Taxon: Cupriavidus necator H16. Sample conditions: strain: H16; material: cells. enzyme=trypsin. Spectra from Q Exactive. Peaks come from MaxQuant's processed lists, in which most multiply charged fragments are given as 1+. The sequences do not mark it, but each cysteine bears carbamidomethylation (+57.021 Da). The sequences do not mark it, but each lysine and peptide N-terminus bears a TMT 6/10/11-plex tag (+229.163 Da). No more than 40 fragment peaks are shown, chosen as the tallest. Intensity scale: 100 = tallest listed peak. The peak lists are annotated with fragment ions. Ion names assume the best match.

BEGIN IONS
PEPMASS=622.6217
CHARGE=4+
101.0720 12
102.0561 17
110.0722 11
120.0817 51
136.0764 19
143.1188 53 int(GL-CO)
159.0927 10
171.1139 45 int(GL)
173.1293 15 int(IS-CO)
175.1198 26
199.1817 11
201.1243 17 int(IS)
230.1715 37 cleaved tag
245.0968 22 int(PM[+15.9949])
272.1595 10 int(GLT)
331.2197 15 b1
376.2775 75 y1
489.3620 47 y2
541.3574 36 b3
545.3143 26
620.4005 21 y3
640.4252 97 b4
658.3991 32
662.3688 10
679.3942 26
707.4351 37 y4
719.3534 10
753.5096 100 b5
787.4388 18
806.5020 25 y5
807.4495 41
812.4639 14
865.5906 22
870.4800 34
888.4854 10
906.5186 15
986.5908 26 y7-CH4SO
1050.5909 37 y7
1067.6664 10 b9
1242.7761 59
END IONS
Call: TPIVLISGGVGLTPM[+15.9949]VSMLK, almost certain
Modified residues: oxidation on M15
Theoretical neutral mass: 2486.4622 Da
Explained intensity: 60%
Protein: Flavohemoprotein (hmp, P39662)
Taxon: Cupriavidus necator
Residues the ladder does not order: P2-I3, I6-G9, V10-T13, P14-M15